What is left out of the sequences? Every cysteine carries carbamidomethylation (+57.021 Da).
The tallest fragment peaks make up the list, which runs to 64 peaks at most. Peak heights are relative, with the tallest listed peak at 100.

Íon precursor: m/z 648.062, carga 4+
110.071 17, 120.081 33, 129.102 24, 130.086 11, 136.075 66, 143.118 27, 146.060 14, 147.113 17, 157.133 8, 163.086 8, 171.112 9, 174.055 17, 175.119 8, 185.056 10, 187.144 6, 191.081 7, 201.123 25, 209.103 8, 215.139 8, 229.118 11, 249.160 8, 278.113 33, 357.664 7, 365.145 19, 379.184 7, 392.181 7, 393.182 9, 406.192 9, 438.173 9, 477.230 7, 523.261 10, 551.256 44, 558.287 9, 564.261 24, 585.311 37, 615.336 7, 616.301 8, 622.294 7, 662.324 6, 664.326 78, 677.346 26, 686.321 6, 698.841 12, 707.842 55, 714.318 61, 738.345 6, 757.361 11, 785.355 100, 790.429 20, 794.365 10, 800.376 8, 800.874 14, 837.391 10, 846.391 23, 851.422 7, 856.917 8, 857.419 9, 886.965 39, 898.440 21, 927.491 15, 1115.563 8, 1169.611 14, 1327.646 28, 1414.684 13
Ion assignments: imm H at 110.07 | y1-18 at 129.10 | y1-17 at 130.09 | imm Y at 136.08 | internal GI-28 at 143.12 | y1 at 147.11 | internal GI at 171.11 | b4(2+) at 191.08 | internal IS at 201.12 | b2 at 209.10 | internal SW(+3.99) at 278.11 | b7(2+) at 357.66 | internal SW(+3.99)S at 365.15 | b8(2+) at 393.18 | y4 at 406.19 | b5 at 438.17 | y5 at 477.23 | a6 at 523.26 | b6 at 551.26 | y11(2+) at 558.29 | y6 at 564.26 | y13(2+) at 664.33 | y7 at 677.35 | a7 at 686.32 | y14-18(2+) at 698.84 | y14(2+) at 707.84 | b7 at 714.32 | a8 at 757.36 | b8 at 785.36 | y8 at 790.43 | y16-18(2+) at 837.39 | y16(2+) at 846.39 | b9 at 898.44 | y9 at 927.49 | y11 at 1115.56 | y13 at 1327.65 | y14 at 1414.68
Assignment: AHDGGIYAISW(+3.99)SPDSTHLLSASGDK
Conf.: 0.80
Lower-ranked matches: none

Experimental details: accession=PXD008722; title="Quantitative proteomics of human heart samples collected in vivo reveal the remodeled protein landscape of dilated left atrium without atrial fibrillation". The analysed material came from Homo sapiens. Sample details: material: right atrium biopsy; clinical group: mitral valve regurgitation; fraction: 1. Digestion protease: trypsin. Acquisition: HCD on Q Exactive.